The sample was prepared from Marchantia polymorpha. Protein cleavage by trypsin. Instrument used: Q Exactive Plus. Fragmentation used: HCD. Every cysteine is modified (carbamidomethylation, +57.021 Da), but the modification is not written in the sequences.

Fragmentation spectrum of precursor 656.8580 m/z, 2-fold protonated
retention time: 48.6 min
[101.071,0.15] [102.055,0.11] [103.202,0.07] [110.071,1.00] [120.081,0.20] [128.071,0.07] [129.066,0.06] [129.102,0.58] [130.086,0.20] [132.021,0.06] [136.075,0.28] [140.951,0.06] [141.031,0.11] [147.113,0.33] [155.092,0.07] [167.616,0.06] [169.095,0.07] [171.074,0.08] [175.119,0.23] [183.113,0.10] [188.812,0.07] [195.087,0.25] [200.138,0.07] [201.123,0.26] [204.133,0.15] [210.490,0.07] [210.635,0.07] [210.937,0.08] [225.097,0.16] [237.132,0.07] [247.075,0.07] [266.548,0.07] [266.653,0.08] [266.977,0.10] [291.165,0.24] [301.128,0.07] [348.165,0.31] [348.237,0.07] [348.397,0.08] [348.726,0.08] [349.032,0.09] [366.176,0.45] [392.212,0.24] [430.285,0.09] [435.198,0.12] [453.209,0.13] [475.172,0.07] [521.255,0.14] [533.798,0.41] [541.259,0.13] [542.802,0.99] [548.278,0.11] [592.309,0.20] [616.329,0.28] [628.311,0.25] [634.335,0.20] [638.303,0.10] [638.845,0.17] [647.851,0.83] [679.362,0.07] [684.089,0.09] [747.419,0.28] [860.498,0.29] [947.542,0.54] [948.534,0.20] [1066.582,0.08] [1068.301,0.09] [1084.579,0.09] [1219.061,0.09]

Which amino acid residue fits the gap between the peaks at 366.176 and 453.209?
Observed 87.033, residue mass 87.032, matched to serine (S).

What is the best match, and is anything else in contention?
EVHSLLIETSGK (99%)

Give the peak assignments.
102.055 a1
110.071 Imm-H
129.102 y1-H2O
130.086 y1-NH3
147.113 y1
201.123 a2
204.133 y2
225.097 internal HS
237.132 internal VH
291.165 y3
348.165 b3-H2O
366.176 b3
392.212 y4
435.198 b4-H2O
453.209 b4
521.255 y5
533.798 y10-H2O++
542.802 y10++
548.278 b5-H2O
616.329 y6-H2O
634.335 y6
647.851 precursor-H2O++
747.419 y7
860.498 y8
947.542 y9
1066.582 y10-H2O

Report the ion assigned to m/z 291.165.
That peak, m/z 291.165, is y3: the last 3 residues (SGK), charge 1+.

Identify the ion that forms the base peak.
Ion Imm-H is the peak at m/z 110.071: the immonium ion of histidine.